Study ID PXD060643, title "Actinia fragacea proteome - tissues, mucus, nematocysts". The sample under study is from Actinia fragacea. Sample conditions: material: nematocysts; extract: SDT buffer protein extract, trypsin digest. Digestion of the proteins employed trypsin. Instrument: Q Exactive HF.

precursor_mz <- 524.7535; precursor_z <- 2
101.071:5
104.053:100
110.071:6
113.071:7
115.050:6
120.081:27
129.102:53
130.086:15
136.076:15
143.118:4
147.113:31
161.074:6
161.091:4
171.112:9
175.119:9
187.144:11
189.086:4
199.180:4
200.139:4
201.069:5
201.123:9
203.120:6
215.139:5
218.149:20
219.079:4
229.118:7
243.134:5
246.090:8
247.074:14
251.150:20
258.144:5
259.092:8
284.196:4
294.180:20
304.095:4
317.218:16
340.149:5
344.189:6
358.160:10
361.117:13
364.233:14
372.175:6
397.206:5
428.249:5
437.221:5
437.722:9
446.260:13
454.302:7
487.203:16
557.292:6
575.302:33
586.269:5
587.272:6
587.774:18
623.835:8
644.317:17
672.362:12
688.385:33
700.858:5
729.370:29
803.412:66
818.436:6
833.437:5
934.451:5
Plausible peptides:
* GGMDIEEVAK [99%]
Mods: none | Elemental formula: C43H73N11O17S | Calculated mass: 1047.4907 Da | Mass error: +1.7 ppm | Backbone bonds with an ion: 8 of 9 | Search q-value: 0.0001 | Protein match: Succinate--CoA ligase [GDP-forming] subunit beta, mitochondrial (LOC116305138, A0A6P8IUW5)
Fragment ions:
M immonium: 104.053
b2: 115.050
y1-H2O: 129.102
y1-NH3: 130.086
int. VA-CO: 143.118
y1: 147.113
int. VA: 171.112
y2-H2O: 200.139
y2-NH3: 201.123
int. IE-CO: 215.139
y2: 218.149
int. MD-CO: 219.079
int. DI: 229.118
int. IE: 243.134
b3: 246.090
int. MD: 247.074
int. EE: 259.092
int. GMD: 304.095
y3: 317.218
int. DIE-H2O: 340.149
int. DIE: 358.160
b4: 361.117
int. IEE: 372.175
y4-H2O: 428.249
y4: 446.260
int. DIEE: 487.203
y5-H2O: 557.292
y5: 575.302
y6: 688.385
y7: 803.412
y8: 934.451